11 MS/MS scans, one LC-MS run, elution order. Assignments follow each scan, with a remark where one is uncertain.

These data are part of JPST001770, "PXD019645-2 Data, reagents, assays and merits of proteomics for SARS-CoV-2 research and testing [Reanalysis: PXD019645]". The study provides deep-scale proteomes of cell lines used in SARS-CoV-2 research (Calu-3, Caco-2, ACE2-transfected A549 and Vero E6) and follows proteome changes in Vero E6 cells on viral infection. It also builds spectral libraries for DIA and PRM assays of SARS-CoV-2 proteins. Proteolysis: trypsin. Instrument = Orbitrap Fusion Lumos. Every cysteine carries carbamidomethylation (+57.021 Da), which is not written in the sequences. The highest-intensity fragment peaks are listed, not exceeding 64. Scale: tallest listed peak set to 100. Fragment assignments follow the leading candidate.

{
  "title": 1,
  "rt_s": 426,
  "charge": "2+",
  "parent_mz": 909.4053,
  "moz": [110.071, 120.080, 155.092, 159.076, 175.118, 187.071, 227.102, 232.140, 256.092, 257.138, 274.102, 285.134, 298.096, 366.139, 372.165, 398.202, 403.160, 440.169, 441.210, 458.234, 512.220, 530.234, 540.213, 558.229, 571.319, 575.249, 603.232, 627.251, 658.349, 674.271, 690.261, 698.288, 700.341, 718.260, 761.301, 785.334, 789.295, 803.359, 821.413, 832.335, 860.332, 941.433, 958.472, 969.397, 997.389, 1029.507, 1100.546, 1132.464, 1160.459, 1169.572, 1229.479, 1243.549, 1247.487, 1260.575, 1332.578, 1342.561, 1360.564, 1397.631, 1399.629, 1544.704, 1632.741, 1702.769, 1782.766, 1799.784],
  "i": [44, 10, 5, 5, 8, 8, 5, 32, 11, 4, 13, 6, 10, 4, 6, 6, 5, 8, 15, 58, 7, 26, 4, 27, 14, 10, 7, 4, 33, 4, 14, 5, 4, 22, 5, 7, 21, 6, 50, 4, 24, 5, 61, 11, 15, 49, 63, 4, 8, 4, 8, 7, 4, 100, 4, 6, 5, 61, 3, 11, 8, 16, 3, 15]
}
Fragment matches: 175.118 is y1 +R | 232.140 is y2 +G | 458.234 is y4 +PE | 571.319 is y5 +L | 658.349 is y6 +S | 821.413 is y7 +Y | 958.472 is y8 +H | 1029.507 is y9 +A | 1100.546 is y10 +A | 1260.575 is y11 +C | 1397.631 is y12 +H | 1544.704 is y13 +F | 1702.769 is y15 +AS | 187.071 is b2 +DA | 274.102 is b3 +S | 558.229 is b5 +FH | 718.260 is b6 +C | 789.295 is b7 +A | 860.332 is b8 +A | 997.389 is b9 +H | 1160.459 is b10 +Y | 1247.487 is b11 +S | 1360.564 is b12 +L | 441.210 is y4-NH3 | 1243.549 is y11-NH3 | 256.092 is b3-H2O | 403.160 is b4-H2O | 540.213 is b5-H2O | 1229.479 is b11-H2O | 1342.561 is b12-H2O | 159.076 is a2 | 530.234 is a5 | 690.261 is a6 | 761.301 is a7 | 832.335 is a8 | 969.397 is a9 | 1132.464 is a10 | 1332.578 is a12 | 227.102 is internal PE | 257.138 is internal FH-CO | 285.134 is internal FH | 298.096 is internal HC | 372.165 is internal SFH | 440.169 is internal HCAA | 110.071 is immonium H | 120.080 is immonium F
Shortlist:
1. DASFHCAAHYSLPEGR - almost certain, 99%

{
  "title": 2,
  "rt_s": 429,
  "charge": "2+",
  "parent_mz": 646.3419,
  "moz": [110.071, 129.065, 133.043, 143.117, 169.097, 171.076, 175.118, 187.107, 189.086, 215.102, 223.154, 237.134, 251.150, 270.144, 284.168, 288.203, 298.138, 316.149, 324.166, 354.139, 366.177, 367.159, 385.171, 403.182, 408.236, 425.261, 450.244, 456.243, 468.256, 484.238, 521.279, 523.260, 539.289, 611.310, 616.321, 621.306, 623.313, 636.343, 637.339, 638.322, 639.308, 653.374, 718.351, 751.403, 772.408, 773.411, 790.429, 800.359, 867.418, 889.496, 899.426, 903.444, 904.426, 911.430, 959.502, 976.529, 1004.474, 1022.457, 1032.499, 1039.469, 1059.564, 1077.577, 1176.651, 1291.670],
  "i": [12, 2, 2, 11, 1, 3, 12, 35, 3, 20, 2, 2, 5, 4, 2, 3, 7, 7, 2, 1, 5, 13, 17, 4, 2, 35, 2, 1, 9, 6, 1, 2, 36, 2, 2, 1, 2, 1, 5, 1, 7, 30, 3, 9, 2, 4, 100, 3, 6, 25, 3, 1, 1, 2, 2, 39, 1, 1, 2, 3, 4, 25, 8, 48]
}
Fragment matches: 175.118 is y1 +R | 288.203 is y2 +L | 425.261 is y3 +H | 653.374 is y5 +LD | 790.429 is y6 +H | 889.496 is y7 +V | 976.529 is y8 +S | 1077.577 is y9 +T | 539.289 is y9++ | 1176.651 is y10 +V | 215.102 is b2 +DV | 316.149 is b3 +T | 403.182 is b4 +S | 639.308 is b6 +VH | 867.418 is b8 +LD | 1004.474 is b9 +H | 408.236 is y3-NH3 | 523.260 is y4-NH3 | 636.343 is y5-NH3 | 959.502 is y8-NH3 | 1059.564 is y9-H2O | 298.138 is b3-H2O | 385.171 is b4-H2O | 484.238 is b5-H2O | 187.107 is a2 | 611.310 is a6 | 637.339 is precursor-H2O++ | 1291.670 is precursor | 171.076 is internal TS-H2O | 189.086 is internal TS | 223.154 is internal HL-CO | 237.134 is internal VH | 251.150 is internal HL | 324.166 is internal SVH | 366.177 is internal HLD | 110.071 is immonium H
Shortlist:
1. DVTSVHLDHLR - almost certain, 99%

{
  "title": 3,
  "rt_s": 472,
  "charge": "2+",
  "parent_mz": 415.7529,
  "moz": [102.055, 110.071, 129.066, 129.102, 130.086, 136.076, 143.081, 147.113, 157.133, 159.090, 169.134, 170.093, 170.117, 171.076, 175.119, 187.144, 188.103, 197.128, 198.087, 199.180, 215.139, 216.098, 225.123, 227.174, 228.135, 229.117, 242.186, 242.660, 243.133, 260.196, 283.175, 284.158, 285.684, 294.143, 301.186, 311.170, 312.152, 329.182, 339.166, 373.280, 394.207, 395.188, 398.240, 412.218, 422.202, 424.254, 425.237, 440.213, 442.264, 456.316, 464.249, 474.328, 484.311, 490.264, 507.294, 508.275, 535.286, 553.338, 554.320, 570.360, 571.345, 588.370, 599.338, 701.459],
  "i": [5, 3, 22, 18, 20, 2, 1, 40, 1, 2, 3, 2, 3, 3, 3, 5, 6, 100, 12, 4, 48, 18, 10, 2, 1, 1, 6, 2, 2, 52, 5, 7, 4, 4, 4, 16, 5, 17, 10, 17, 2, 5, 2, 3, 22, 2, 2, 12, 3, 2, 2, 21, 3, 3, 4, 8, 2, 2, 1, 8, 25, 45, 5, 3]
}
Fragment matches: 147.113 is y1 +K | 260.196 is y2 +L | 373.280 is y3 +I | 474.328 is y4 +T | 588.370 is y5 +N | 701.459 is y6 +I | 243.133 is b2 +EI | 129.102 is y1-H2O | 130.086 is y1-NH3 | 242.186 is y2-H2O | 456.316 is y4-H2O | 570.360 is y5-H2O | 571.345 is y5-NH3 | 285.684 is y5-H2O++ | 225.123 is b2-H2O | 339.166 is b3-H2O | 440.213 is b4-H2O | 102.055 is a1 | 215.139 is a2 | 329.182 is a3 | 188.103 is internal NT-CO | 198.087 is internal NT-H2O | 199.180 is internal IL-CO | 216.098 is internal NT | 227.174 is internal IL | 228.135 is internal IN | 442.264 is internal INTI
Shortlist:
1. EINTILK - almost certain, 99%

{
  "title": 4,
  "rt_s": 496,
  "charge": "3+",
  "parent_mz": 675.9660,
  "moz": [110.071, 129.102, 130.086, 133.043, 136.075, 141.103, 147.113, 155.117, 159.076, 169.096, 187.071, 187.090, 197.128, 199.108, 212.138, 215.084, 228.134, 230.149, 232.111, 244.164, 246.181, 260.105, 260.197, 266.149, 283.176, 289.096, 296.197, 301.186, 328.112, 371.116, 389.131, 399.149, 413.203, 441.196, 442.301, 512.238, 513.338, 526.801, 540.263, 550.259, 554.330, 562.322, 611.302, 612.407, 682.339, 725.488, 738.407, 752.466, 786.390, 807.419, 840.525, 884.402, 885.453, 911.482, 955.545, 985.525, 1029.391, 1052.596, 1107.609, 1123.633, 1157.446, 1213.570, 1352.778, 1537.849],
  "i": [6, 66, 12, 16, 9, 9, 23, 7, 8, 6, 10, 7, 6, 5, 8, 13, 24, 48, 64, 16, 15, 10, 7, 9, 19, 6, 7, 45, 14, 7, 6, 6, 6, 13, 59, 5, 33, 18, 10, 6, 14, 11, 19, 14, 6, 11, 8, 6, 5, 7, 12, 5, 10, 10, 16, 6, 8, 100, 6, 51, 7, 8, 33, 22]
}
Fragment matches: 147.113 is y1 +K | 260.197 is y2 +I | 738.407 is y6 | 1213.570 is y10 | 260.105 is b2 +CV | 1029.391 is b8 | 1157.446 is b9 +Q | 129.102 is y1-H2O | 130.086 is y1-NH3 | 133.043 is a1 | 232.111 is a2 | 110.071 is immonium H | 136.075 is immonium Y
Shortlist:
1. CVCQQHSEQMYSDLIK - highly likely, 90%
Probably mixed in: TKAPDDLVAPVVK/2 at m/z 676.89, with 230.149 is b2 | 246.181 is y2 | 301.186 is b3 | 442.301 is y4 | 513.338 is y5 | 612.407 is y6 | 725.488 is y7 | 911.482 is b9 | 955.545 is y9 | 1052.596 is y10 | 1107.609 is b11 | 1123.633 is y11

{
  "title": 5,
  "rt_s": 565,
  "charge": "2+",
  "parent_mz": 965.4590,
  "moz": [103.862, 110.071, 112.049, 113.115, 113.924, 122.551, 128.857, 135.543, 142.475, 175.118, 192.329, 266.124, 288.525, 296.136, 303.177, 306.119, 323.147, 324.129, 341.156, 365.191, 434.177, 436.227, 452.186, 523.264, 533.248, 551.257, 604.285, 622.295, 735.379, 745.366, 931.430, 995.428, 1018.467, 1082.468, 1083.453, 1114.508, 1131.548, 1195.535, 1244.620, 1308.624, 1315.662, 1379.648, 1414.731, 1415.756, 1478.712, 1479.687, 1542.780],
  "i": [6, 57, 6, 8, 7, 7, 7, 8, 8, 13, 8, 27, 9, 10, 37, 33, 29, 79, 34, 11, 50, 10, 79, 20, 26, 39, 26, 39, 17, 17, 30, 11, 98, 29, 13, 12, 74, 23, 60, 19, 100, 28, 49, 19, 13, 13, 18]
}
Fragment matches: 175.118 is y1 +R | 303.177 is y2 +Q | 995.428 is y8 | 1082.468 is y9 +S | 1195.535 is y10 +L | 1308.624 is y11 +L | 1379.648 is y12 +A | 1478.712 is y13 +V | 324.129 is b3 +EGH | 452.186 is b4 +Q | 551.257 is b5 +V | 622.295 is b6 +A | 735.379 is b7 +L | 745.366 is y6-CH4SO | 931.430 is y8-CH4SO | 1131.548 is y10-CH4SO | 1244.620 is y11-CH4SO | 1315.662 is y12-CH4SO | 1414.731 is y13-CH4SO | 1542.780 is y14-CH4SO | 306.119 is b3-H2O | 434.177 is b4-H2O | 533.248 is b5-H2O | 604.285 is b6-H2O | 296.136 is a3 | 523.264 is a5 | 266.124 is internal HQ | 323.147 is internal GHQ | 365.191 is internal HQV | 436.227 is internal HQVA | 110.071 is immonium H
Shortlist:
1. EGHQVALLSGEMM[Oxidation]VEQR - about even, 55%
2. EGHQVALLSGEM[Oxidation]MVEQR - about even, 45%
Same sequence; the site is what is uncertain.

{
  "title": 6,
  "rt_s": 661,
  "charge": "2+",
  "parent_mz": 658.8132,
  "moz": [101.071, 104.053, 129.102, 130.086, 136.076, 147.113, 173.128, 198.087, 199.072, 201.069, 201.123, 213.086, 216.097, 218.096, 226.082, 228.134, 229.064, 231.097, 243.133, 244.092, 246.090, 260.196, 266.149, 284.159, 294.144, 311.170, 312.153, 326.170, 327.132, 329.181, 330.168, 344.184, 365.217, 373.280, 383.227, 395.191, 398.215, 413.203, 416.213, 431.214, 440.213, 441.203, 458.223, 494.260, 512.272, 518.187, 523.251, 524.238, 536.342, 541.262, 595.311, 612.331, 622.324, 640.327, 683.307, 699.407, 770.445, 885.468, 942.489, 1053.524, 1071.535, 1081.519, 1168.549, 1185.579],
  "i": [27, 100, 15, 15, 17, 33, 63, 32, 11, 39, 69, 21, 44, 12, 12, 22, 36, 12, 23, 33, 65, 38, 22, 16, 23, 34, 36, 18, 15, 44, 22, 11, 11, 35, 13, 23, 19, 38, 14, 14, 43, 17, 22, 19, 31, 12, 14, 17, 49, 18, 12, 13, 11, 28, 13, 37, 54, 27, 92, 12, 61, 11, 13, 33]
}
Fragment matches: 147.113 is y1 +K | 260.196 is y2 +L | 373.280 is y3 +L | 536.342 is y4 +Y | 699.407 is y5 +Y | 770.445 is y6 +A | 885.468 is y7 +D | 942.489 is y8 +G | 1071.535 is y9 +E | 1185.579 is y10 +N | 246.090 is b2 +MN | 129.102 is y1-H2O | 130.086 is y1-NH3 | 1053.524 is y9-H2O | 1168.549 is y10-NH3 | 229.064 is b2-NH3 | 218.096 is a2 | 216.097 is internal NE-CO | 226.082 is internal NE-H2O | 244.092 is internal NE | 327.132 is internal YY | 104.053 is immonium M | 136.076 is immonium Y
Shortlist:
1. MNEGDAYYLLK - almost certain, 99%

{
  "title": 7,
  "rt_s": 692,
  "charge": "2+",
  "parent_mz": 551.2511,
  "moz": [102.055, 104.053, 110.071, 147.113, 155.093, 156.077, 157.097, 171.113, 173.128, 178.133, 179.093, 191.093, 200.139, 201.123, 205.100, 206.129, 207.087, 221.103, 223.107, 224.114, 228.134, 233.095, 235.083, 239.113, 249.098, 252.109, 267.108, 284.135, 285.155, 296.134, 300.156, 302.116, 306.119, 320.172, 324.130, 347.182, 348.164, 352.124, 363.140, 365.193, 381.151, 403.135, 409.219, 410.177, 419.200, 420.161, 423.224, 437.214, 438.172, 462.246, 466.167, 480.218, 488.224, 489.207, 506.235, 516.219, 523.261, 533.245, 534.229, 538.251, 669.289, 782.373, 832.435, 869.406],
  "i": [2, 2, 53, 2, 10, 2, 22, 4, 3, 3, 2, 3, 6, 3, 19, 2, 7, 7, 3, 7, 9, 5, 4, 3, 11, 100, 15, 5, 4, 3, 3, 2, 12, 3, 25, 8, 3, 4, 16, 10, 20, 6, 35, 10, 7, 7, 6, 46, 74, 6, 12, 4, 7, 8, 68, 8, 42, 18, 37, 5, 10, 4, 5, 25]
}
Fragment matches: 147.113 is y1 +K | 423.224 is y3 +FE | 538.251 is y4 +D | 669.289 is y5 +M | 782.373 is y6 +I | 869.406 is y7 +S | 233.095 is b2 +TM | 302.116 is b3-H2O | 205.100 is a2 | 102.055 is immonium E | 104.053 is immonium M
Shortlist:
1. TMSIMDFEK - highly likely, 90%

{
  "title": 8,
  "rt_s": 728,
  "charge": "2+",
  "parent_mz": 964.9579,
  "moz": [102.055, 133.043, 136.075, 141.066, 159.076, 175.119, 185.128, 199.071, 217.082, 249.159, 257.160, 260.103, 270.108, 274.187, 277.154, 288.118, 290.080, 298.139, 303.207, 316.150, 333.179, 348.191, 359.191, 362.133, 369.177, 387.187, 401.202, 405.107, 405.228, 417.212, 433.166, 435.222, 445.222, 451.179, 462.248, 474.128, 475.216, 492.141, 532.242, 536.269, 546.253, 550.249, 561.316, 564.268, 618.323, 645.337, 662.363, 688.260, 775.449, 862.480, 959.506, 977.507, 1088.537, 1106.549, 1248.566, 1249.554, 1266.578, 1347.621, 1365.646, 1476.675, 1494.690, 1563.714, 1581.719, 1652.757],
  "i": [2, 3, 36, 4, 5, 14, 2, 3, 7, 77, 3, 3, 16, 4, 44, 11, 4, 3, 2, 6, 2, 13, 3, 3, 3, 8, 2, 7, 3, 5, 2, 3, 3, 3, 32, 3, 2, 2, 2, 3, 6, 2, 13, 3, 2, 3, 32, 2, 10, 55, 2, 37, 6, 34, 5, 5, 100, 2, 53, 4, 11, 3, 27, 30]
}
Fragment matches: 175.119 is y1 +R | 274.187 is y2 +V | 405.228 is y3 +M | 462.248 is y4 +G | 561.316 is y5 +V | 662.363 is y6 +T | 775.449 is y7 +I | 862.480 is y8 +S | 977.507 is y9 +D | 1106.549 is y10 +E | 1266.578 is y11 +C | 1365.646 is y12 +V | 1494.690 is y13 +E | 1581.719 is y14 +S | 1652.757 is y15 +A | 277.154 is b2 +YI | 348.191 is b3 +A | 435.222 is b4 +S | 564.268 is b5 +E | 257.160 is y2-NH3 | 445.222 is y4-NH3 | 1088.537 is y10-H2O | 1248.566 is y11-H2O | 1476.675 is y13-H2O | 1563.714 is y14-H2O | 417.212 is b4-H2O | 546.253 is b5-H2O | 249.159 is a2 | 536.269 is a5 | 141.066 is internal AS-H2O | 159.076 is internal AS | 185.128 is internal IA | 199.071 is internal SE-H2O | 217.082 is internal SE | 260.103 is internal VC | 270.108 is internal ASE-H2O | 288.118 is internal ASE | 290.080 is internal CE | 298.139 is internal SEV-H2O | 316.150 is internal SEV | 387.187 is internal ASEV | 401.202 is internal IASE | 405.107 is internal CED | 492.141 is internal CEDS | 102.055 is immonium E | 133.043 is immonium C(cam) | 136.075 is immonium Y
Shortlist:
1. YIASEVCEDSITVGMVR - almost certain, 99%

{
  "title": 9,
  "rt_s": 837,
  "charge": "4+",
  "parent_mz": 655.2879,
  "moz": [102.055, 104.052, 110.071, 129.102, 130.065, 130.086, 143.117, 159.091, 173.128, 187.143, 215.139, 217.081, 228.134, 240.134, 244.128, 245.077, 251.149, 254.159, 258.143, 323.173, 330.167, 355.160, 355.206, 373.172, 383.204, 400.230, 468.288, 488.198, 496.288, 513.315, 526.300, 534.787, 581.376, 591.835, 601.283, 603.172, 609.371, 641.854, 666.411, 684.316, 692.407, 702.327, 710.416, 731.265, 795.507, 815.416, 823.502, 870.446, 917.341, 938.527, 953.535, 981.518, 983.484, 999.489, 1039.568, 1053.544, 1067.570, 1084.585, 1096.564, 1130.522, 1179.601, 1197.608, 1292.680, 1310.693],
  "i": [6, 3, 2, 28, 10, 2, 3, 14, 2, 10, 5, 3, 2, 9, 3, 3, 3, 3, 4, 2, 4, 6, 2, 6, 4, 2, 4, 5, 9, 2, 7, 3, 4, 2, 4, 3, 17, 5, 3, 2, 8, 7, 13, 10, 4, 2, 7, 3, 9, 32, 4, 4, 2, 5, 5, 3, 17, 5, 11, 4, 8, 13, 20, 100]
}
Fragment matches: 526.300 is y4 | 710.416 is y6 +AL | 870.446 is y7 +C | 999.489 is y8 +E | 1130.522 is y9 +M | 601.283 is y10++ +A | 731.265 is b6 | 917.341 is b7 +W | 129.102 is y1-H2O | 130.086 is y1-NH3 | 258.143 is y2-H2O | 692.407 is y6-H2O | 323.173 is b3-H2O | 102.055 is immonium E | 104.052 is immonium M | 110.071 is immonium H | 159.091 is immonium W
Shortlist:
1. KPDCDDWESGLNAMECALHLEK - highly likely, 90%

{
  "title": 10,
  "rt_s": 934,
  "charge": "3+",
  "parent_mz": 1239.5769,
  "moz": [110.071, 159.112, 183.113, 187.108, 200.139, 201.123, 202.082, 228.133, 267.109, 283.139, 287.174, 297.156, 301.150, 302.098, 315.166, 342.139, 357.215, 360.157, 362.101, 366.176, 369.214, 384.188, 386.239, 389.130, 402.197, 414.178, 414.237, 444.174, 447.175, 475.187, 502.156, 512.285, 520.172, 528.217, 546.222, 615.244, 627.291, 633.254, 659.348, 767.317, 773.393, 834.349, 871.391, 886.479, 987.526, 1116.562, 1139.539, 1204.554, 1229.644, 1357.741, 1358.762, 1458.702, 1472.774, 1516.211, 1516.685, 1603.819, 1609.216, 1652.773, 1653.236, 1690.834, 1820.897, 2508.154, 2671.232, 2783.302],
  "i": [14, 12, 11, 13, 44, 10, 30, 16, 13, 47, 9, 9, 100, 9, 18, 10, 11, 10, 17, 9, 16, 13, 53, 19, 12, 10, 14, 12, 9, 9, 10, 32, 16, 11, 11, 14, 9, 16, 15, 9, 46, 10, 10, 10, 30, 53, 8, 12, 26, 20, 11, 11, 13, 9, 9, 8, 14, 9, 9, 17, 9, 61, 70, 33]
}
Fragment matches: 512.285 is y4 | 659.348 is y5 +F | 773.393 is y6 +N | 886.479 is y7 +I | 987.526 is y8 +T | 1116.562 is y9 +E | 1229.644 is y10 +I | 1357.741 is y11 +K | 1472.774 is y12 +D | 1603.819 is y13 +M | 1690.834 is y14 +S | 1139.539 is y19++ | 2508.154 is y21 +TE | 2671.232 is y22 +Y | 187.108 is b2 +VS | 301.150 is b3 +N | 414.237 is b4 +I | 357.215 is y3-H2O | 283.139 is b3-H2O | 159.112 is a2 | 386.239 is a4 | 183.113 is internal IS-H2O | 200.139 is internal NI-CO | 201.123 is internal IS | 202.082 is internal SN | 228.133 is internal NI | 267.109 is internal HE | 297.156 is internal SNI-H2O | 302.098 is internal ADD | 315.166 is internal SNI | 360.157 is internal DML | 362.101 is internal DDM | 366.176 is internal HEV | 389.130 is internal SADD | 402.197 is internal SNIS | 414.178 is internal FHE | 475.187 is internal DDML | 528.217 is internal NFHE | 110.071 is immonium H
Shortlist:
1. VSNISADDMLYTETDLEESMDKIETINFHEVK - almost certain, 99%

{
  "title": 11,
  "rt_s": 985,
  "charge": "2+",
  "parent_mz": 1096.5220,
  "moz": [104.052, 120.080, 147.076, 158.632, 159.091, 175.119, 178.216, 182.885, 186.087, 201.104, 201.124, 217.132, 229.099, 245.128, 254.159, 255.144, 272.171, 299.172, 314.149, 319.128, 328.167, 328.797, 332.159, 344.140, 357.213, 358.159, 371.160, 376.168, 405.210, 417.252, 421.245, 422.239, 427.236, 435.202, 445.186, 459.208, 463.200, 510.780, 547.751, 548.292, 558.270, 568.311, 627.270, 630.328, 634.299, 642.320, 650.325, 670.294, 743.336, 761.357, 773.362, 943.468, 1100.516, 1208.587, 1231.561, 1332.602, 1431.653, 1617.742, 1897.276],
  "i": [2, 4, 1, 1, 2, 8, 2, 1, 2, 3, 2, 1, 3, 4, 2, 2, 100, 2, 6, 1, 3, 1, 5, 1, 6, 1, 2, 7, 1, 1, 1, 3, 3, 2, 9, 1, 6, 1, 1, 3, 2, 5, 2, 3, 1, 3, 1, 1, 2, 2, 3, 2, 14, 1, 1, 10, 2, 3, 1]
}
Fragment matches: 175.119 is y1 +R | 272.171 is y2 +P | 642.320 is y6 | 773.362 is y7 +M | 1100.516 is y10 +PMV | 1231.561 is y11 +M | 1332.602 is y12 +T | 1431.653 is y13 +V | 229.099 is b2 +MP | 376.168 is b3 +F | 463.200 is b4 +S | 761.357 is b7 +IGQ | 254.159 is y2-H2O | 255.144 is y2-NH3 | 358.159 is b3-H2O | 445.186 is b4-H2O | 558.270 is b5-H2O | 943.468 is b9-H2O | 201.104 is a2 | 435.202 is a4 | 186.087 is internal GQ | 201.124 is internal SI | 217.132 is internal PF-CO | 245.128 is internal PF | 299.172 is internal IGQ | 314.149 is internal PFS-H2O | 328.167 is internal PMV | 332.159 is internal PFS | 405.210 is internal FSIG | 459.208 is internal MPMV | 630.328 is internal PFSIGQ | 104.052 is immonium M | 120.080 is immonium F
Shortlist:
1. MPFSIGQVTMPMVMPSADPR - almost certain, 99%